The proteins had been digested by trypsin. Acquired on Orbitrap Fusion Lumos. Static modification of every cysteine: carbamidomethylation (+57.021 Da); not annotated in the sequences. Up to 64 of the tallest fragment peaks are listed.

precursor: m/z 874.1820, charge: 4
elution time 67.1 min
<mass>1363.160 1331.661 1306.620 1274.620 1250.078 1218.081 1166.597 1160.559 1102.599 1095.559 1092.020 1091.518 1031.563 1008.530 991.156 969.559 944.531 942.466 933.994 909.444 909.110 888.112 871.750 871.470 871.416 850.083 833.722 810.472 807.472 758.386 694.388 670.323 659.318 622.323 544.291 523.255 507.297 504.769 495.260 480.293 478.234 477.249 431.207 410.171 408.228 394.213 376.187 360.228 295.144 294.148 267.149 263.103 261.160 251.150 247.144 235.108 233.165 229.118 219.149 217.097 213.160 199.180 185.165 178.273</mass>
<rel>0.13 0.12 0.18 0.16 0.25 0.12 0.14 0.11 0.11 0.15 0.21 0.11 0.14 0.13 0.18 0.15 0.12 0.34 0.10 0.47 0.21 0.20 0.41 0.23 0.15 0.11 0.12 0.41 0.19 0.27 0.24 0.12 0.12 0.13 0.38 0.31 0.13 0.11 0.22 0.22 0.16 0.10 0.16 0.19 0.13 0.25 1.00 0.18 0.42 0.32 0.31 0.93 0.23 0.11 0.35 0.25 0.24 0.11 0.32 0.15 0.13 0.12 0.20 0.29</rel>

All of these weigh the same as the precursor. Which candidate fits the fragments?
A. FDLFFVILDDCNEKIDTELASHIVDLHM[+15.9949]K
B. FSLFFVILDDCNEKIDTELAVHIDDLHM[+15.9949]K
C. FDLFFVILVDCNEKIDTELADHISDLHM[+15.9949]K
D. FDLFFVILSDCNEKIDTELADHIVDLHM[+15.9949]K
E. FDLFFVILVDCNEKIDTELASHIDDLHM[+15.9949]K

Option A. Matched fragment ions of the b and y series: 21 for A, 6 for B, 15 for C, 19 for D and 15 for E.

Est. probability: 99%
Ion assignments: 294.148 [y2]; 431.207 [y3]; 544.291 [y4]; 659.318 [y5]; 758.386 [y6]; 871.470 [y7]; 1008.530 [y8]; 504.769 [y8^2+]; 1095.559 [y9]; 1166.597 [y10]; 1250.078 [y21^2+]; 833.722 [y21^3+]; 1306.620 [y22^2+]; 871.416 [y22^3+]; 1363.160 [y23^2+]; 909.110 [y23^3+]; 991.156 [y25^3+]; 263.103 [b2]; 376.187 [b3]; 523.255 [b4]; 670.323 [b5]; 480.293 [y4-CH4SO]; 694.388 [y6-CH4SO]; 807.472 [y7-CH4SO]; 944.531 [y8-CH4SO]; 1031.563 [y9-CH4SO]; 1102.599 [y10-CH4SO]; 1218.081 [y21-CH4SO^2+]; 1274.620 [y22-CH4SO^2+]; 235.108 [a2]; 495.260 [a4]; 185.165 [internal-VI-CO]; 213.160 [internal-VI]; 219.149 [internal-FV-CO]; 229.118 [internal-DL]; 233.165 [internal-LF-CO]; 247.144 [internal-FV]; 251.150 [internal-HI]; 261.160 [internal-LF]; 267.149 [internal-FF-CO]; 295.144 [internal-FF]; 360.228 [internal-FVI]; 394.213 [internal-FFV]; 408.228 [internal-LFF]; 507.297 [internal-LFFV]; 871.750 [y22^3+ isotope]; 909.444 [y23^3+ isotope]